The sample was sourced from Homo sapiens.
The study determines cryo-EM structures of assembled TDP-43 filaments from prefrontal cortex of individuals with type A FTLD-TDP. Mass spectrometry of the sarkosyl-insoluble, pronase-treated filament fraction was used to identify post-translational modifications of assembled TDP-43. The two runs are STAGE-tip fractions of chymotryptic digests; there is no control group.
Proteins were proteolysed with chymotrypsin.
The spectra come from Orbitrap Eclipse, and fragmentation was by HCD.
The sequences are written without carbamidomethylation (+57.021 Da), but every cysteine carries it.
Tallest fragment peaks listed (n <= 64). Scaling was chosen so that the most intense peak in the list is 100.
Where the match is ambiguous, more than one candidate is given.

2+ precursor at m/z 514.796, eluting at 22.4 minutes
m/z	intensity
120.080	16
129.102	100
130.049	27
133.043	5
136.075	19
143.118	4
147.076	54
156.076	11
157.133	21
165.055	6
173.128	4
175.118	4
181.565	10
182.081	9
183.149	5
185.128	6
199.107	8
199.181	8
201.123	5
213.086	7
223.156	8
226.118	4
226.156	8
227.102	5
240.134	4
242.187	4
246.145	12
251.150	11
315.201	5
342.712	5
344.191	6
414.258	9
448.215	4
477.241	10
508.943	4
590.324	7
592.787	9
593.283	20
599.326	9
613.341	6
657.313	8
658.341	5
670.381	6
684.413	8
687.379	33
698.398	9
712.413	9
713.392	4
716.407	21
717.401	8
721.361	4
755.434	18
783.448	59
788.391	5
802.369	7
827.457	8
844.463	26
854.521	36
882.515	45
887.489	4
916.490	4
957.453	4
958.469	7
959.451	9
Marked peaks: y1-NH3 (130.049), y1 (147.076), a2 (157.133), b2 (185.128), y2 (246.145), b6 (613.341), a7 (684.413), y7-H2O (698.398), b7 (712.413), y7 (716.407), b8 (783.448), y8 (844.463), a9 (854.521), b9 (882.515)
Candidate: ALQGRSVAVQ 99%
Modifications: none | Chemical formula: C43H77N15O14 | Cleavages seen: 6 of 9 | Cleavage: one end was not made by the enzyme | Order not shown by the fragments: A1-L2, G4-S6